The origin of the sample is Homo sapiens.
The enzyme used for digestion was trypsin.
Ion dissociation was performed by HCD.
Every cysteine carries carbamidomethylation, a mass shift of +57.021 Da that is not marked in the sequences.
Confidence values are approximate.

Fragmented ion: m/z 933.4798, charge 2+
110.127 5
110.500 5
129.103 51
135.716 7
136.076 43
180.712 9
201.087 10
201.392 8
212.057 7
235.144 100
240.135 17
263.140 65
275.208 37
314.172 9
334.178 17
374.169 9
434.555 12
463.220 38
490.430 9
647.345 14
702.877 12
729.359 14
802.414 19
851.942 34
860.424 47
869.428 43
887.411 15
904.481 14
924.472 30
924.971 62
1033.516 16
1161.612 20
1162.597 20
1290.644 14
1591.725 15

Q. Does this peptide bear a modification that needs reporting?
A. Nope.

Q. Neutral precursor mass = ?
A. The expression (m/z − 1.00728) × 2 evaluates to 1864.945 Da.

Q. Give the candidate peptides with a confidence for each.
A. YVAEIEKEKEENEKK
P(correct): 0.99

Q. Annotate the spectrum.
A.
mz,ion
235.14,a(2)
263.14,b(2)
924.97,prec-NH3^2
129.10,y(1)-H2O
860.42,b(14)^2
136.08,immonium Y
463.22,b(4)
275.21,y(2)
851.94,y(14)^2
924.47,prec-H2O^2
1161.61,y(9)
802.41,y(13)^2
334.18,b(3)
1033.52,y(8)
1591.73,b(13)
647.35,y(5)
1290.64,y(10)
904.48,y(7)
201.09,internal AE
314.17,internal AEI

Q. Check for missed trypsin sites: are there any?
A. 3, namely after K7, K9 and K14.